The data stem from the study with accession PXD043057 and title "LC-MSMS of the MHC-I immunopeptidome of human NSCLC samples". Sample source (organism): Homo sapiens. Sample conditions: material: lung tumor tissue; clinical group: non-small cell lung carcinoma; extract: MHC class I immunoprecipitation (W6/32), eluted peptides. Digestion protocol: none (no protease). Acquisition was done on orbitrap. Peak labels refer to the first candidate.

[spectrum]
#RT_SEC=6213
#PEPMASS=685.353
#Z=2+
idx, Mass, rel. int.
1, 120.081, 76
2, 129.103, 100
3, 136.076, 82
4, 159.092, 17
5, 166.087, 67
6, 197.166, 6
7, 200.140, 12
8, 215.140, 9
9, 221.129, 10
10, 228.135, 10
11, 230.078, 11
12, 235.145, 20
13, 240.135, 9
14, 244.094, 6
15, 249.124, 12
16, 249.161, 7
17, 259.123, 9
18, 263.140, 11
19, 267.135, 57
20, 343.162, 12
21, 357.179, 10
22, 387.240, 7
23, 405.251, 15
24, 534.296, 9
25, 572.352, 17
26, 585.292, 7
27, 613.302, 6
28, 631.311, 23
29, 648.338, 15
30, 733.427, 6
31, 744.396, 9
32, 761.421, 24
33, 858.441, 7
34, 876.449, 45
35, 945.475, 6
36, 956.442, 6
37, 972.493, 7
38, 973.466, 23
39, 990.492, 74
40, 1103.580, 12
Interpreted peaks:
y1+	166.087
y2+	267.135
b3+	405.251
b4+	534.296
b5+	648.338
b6+	761.421
b7+	876.449
b8+	990.492
b9+	1103.580
y2-H2O+	249.124
b3-H2O+	387.240
b5-NH3+	631.311
b6-NH3+	744.396
b7-H2O+	858.441
b8-NH3+	973.466
a6+	733.427
int NL-CO	200.140
int IT	215.140
int NL	228.135
int DN	230.078
int EN	244.094
int NLD	343.162
int IEN	357.179
imm. F	120.081
imm. Y	136.076
Suggested sequence: KYIENLDNITF
Est. probability: 99%
Lower-ranked matches: n/a
Chemical formula: C63H96N14O20
Monoisotopic mass: 1368.6925 Da
Bond coverage: 8 of 10
Protein match: Zinc finger FYVE domain-containing protein 16 (ZFYVE16, Q7Z3T8)
Species: Homo sapiens
Residues whose order the peaks leave open: K1-I3